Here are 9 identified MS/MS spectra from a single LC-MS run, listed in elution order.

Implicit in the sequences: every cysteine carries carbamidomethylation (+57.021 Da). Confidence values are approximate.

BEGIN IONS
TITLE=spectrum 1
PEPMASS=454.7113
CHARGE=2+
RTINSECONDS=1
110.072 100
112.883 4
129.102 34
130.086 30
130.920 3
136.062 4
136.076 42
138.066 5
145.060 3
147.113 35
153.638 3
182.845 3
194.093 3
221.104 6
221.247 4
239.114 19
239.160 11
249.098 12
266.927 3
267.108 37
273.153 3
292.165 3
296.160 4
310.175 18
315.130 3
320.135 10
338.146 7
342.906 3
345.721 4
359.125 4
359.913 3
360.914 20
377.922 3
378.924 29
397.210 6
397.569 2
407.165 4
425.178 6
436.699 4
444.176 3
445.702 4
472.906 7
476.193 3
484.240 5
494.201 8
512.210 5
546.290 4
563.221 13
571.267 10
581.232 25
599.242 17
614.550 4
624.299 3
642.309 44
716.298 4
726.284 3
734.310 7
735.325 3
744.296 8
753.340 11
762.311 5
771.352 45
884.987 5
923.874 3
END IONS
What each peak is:
147.113	y1
310.175	y2
397.210	y3
484.240	y4
571.267	y5
642.309	y6
771.352	y7
267.108	b2
338.146	b3
425.178	b4
512.210	b5
599.242	b6
762.311	b7
129.102	y1-H2O
130.086	y1-NH3
292.165	y2-H2O
624.299	y6-H2O
753.340	y7-H2O
249.098	b2-H2O
320.135	b3-H2O
407.165	b4-H2O
494.201	b5-H2O
581.232	b6-H2O
744.296	b7-H2O
239.114	a2
734.310	a7
445.702	precursor-H2O^2
110.072	imm. H
136.076	imm. Y
ID: HEASSSYK
Match confidence: secure
Not ruled out: none close
Formula: C38H57N11O15 | Protein match: Saccharopepsin (PEP4, P07267)

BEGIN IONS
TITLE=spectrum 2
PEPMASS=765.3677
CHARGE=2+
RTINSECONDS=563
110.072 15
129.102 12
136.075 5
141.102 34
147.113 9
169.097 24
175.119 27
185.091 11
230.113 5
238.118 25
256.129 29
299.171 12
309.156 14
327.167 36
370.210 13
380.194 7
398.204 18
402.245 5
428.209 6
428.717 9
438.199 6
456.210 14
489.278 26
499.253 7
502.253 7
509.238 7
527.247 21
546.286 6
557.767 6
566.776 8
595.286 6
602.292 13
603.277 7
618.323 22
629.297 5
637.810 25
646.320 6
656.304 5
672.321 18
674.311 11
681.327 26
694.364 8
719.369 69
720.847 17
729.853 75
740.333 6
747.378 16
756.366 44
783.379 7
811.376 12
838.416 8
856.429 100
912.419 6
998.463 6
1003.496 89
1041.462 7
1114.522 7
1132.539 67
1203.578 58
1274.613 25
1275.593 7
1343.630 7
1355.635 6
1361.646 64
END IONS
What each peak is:
175.119	y1
402.245	y3
489.278	y4
618.323	y5
719.369	y6
856.429	y7
428.717	y7^2
1003.496	y8
502.253	y8^2
1132.539	y9
566.776	y9^2
1203.578	y10
602.292	y10^2
1274.613	y11
637.810	y11^2
1361.646	y12
681.327	y12^2
729.853	y13^2
169.097	b2
256.129	b3
327.167	b4
398.204	b5
527.247	b6
674.311	b7
811.376	b8
912.419	b9
1041.462	b10
1355.635	b13
838.416	y7-H2O
1114.522	y9-H2O
557.767	y9-H2O^2
629.297	y11-NH3^2
1343.630	y12-H2O
672.321	y12-H2O^2
720.847	y13-H2O^2
238.118	b3-H2O
309.156	b4-H2O
380.194	b5-H2O
509.238	b6-H2O
656.304	b7-H2O
141.102	a2
299.171	a4
370.210	a5
499.253	a6
646.320	a7
783.379	a8
756.366	precursor-H2O^2
185.091	PS internal
230.113	SAA internal
456.210	PSAAE internal
603.277	PSAAEF internal
110.072	imm. H
ID: APSAAEFHTESVQR
Match confidence: secure
Not ruled out: none close
Formula: C65H100N20O23

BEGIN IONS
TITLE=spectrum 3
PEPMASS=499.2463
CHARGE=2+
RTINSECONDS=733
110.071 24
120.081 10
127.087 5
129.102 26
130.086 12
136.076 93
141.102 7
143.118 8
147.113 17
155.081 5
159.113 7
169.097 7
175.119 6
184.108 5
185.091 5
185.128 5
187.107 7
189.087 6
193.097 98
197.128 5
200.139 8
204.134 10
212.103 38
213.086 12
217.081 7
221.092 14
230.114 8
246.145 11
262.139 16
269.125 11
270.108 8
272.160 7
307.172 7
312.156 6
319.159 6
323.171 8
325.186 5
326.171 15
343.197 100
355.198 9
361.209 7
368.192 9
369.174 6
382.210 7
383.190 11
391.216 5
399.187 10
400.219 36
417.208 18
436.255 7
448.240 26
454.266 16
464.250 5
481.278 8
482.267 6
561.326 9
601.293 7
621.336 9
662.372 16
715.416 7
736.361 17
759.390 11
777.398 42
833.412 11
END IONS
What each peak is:
147.113	y1
262.139	y2
361.209	y3
448.240	y4
561.326	y5
662.372	y6
777.398	y7
221.092	b2
129.102	y1-H2O
130.086	y1-NH3
343.197	y3-H2O
272.160	y5-H2O^2
759.390	y7-H2O
193.097	a2
159.113	SV-CO internal
169.097	SV-H2O internal
187.107	SV internal
189.087	DT-CO internal
217.081	DT internal
136.076	imm. Y
ID: GYDTISVDK
Match confidence: secure
Not ruled out: none close
Formula: C43H68N10O17 | Protein match: Saccharopepsin (PEP4, P07267)

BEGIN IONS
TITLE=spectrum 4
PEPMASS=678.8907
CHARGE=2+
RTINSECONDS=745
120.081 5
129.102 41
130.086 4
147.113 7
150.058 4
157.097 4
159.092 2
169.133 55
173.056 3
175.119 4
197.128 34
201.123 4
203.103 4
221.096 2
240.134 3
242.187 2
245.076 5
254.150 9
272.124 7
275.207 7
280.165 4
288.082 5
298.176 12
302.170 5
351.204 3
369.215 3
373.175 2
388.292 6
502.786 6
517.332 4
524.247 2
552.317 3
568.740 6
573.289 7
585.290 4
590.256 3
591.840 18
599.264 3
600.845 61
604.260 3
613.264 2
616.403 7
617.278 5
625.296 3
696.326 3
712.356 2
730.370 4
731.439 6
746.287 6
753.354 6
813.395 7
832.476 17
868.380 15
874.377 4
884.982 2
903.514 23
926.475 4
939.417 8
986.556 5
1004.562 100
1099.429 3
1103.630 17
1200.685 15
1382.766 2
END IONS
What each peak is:
147.113	y1
275.207	y2
388.292	y3
517.332	y4
616.403	y5
832.476	y7
903.514	y8
1004.562	y9
502.786	y9^2
1103.630	y10
552.317	y10^2
1200.685	y11
600.845	y11^2
157.097	b2
254.150	b3
130.086	y1-NH3
986.556	y9-H2O
591.840	y11-H2O^2
129.102	a2
169.133	VP-CO internal
197.128	VP internal
201.123	VT internal
242.187	IK internal
280.165	PVT-H2O internal
298.176	PVT internal
369.215	PVTA internal
585.290	PVTATD internal
ID: GVPVTATDVEIKK
Match confidence: secure
Not ruled out: none close
Formula: C60H105N15O20 | Protein match: Mitochondrial protein import protein MAS5 (YDJ1, P25491)

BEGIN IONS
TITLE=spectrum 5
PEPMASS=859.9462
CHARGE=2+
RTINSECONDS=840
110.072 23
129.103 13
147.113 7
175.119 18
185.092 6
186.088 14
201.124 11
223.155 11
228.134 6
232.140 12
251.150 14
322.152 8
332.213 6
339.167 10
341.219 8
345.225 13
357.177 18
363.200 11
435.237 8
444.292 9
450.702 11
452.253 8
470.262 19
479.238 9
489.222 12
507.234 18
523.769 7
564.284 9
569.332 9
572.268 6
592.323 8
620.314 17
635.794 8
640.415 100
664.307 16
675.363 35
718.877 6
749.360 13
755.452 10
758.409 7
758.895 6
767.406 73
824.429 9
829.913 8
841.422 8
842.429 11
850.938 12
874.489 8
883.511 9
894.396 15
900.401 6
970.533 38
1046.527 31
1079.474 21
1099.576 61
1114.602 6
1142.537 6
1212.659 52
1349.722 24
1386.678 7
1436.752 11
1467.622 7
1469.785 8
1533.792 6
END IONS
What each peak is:
175.119	y1
232.140	y2
345.225	y3
444.292	y4
640.415	y6
755.452	y7
883.511	y8
970.533	y9
1099.576	y10
1212.659	y11
1349.722	y12
675.363	y12^2
1436.752	y13
718.877	y13^2
1533.792	y14
767.406	y14^2
824.429	y15^2
186.088	b2
507.234	b5
620.314	b6
749.360	b7
1079.474	b10
758.409	y14-H2O^2
758.895	y14-NH3^2
489.222	b5-H2O
479.238	a5
592.323	a6
850.938	precursor-H2O^2
185.092	PS internal
223.155	HL-CO internal
251.150	HL internal
322.152	PSH internal
435.237	PSHL internal
110.072	imm. H
ID: ANPSHLESQDPVVLGR
Match confidence: secure
Not ruled out: none close
Formula: C73H119N23O25 | Protein match: 2-oxoglutarate dehydrogenase, mitochondrial (KGD1, P20967)

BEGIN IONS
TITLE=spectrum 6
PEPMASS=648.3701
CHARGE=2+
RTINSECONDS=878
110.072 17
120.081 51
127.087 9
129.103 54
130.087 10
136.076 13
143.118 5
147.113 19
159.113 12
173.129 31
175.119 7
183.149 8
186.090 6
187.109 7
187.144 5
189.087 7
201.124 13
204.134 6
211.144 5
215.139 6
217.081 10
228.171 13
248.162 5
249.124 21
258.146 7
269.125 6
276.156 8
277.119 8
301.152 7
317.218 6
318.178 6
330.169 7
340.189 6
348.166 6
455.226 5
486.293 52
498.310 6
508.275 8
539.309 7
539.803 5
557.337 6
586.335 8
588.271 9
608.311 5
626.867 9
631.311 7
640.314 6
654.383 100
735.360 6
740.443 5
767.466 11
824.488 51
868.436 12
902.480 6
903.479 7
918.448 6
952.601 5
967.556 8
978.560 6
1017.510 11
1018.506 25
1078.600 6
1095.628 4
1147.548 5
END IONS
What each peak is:
147.113	y1
248.162	y2
498.310	y4
740.443	y6
967.556	y8
1095.628	y9
201.124	b2
129.103	y1-H2O
130.087	y1-NH3
1078.600	y9-NH3
539.309	y9-H2O^2
539.803	y9-NH3^2
173.129	a2
110.072	imm. H
ID: TVQNLEIHITK
Match confidence: probable
Not ruled out: none close
Formula: C57H98N16O18 | Protein match: Aspartate--tRNA ligase, cytoplasmic (DPS1, P04802)

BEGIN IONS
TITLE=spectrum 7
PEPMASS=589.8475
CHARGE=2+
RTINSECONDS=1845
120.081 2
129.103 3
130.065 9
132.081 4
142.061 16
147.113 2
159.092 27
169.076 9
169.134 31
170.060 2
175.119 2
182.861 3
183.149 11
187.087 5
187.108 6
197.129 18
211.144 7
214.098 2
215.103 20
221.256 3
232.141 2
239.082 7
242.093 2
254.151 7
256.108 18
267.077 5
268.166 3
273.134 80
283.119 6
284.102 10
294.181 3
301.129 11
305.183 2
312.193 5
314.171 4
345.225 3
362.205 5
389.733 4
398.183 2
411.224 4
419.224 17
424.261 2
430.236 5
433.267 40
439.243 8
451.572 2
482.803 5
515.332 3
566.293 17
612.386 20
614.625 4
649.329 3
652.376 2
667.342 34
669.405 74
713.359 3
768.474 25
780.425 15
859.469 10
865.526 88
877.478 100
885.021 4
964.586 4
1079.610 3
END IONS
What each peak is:
175.119	y1
232.141	y2
345.225	y3
515.332	y5
612.386	y6
669.405	y7
768.474	y8
865.526	y9
433.267	y9^2
964.586	y10
482.803	y10^2
215.103	b2
314.171	b3
411.224	b4
652.376	y7-NH3
187.108	a2
254.151	PVG internal
268.166	PGL internal
ID: VDVPVGPGLLGR
Match confidence: secure
Not ruled out: none close
Formula: C53H91N15O15 | Protein match: ATP synthase subunit alpha, mitochondrial (ATP1, P07251)

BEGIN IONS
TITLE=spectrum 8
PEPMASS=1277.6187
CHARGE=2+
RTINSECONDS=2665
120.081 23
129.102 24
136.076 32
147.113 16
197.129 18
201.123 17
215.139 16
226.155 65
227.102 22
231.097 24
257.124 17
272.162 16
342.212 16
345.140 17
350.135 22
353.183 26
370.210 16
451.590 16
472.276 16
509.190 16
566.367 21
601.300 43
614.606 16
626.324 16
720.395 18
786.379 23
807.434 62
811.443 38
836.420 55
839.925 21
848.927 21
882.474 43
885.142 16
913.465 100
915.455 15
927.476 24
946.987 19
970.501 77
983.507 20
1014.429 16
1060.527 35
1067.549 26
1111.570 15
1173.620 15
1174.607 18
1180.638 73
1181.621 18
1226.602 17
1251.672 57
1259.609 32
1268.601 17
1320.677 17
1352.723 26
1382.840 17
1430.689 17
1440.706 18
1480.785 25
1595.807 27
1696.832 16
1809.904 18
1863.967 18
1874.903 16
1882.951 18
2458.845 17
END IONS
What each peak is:
370.210	b5
807.434	b9
970.501	b10
1067.549	b11
1180.638	b12
1251.672	b13
1352.723	b14
1480.785	b15
1595.807	b16
1696.832	b17
848.927	b17^2
839.925	b17-H2O^2
946.987	b19-H2O^2
342.212	a5
1268.601	precursor-H2O^2
345.140	TQD internal
350.135	YDA internal
509.190	TEYD internal
601.300	PKPDY internal
120.081	imm. F
136.076	imm. Y
ID: ALGGAPKPDYPIATQDTLTEYDAF
Match confidence: probable
Not ruled out: none close
Formula: C116H172N26O39 | Protein match: Protoplast secreted protein 2 (PST2, Q12335)

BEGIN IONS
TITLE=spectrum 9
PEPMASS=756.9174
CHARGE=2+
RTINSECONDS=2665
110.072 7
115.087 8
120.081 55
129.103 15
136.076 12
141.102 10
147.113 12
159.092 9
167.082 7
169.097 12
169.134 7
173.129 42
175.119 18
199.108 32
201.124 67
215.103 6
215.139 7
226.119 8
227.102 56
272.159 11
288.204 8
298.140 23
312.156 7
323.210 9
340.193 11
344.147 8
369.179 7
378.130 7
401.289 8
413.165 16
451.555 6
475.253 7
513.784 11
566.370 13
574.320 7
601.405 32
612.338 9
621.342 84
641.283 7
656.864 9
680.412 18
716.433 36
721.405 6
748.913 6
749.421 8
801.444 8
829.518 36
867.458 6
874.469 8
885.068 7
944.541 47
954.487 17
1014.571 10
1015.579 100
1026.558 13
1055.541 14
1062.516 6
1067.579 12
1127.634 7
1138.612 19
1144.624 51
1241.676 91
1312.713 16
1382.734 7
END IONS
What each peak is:
175.119	y1
288.204	y2
401.289	y3
601.405	y5
716.433	y6
829.518	y7
944.541	y8
1015.579	y9
1144.624	y10
1241.676	y11
621.342	y11^2
1312.713	y12
656.864	y12^2
201.124	b2
272.159	b3
612.338	y11-H2O^2
173.129	a2
141.102	AP-CO internal
169.097	AP internal
199.108	PE-CO internal
227.102	PE internal
298.140	APE internal
344.147	DLD internal
369.179	APEA internal
413.165	PEAD internal
641.283	PEADLD internal
ID: SLAPEADLDSLIIR
Match confidence: secure
Not ruled out: none close
Formula: C66H113N17O23 | Protein match: 26S proteasome regulatory subunit 6B homolog (RPT3, P33298)

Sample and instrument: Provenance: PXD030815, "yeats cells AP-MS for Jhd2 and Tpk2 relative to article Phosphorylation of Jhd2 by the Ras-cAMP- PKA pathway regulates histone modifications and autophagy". Sample origin: Saccharomyces cerevisiae. Proteolysis was carried out with trypsin. Spectra were recorded on Q Exactive HF using HCD fragmentation.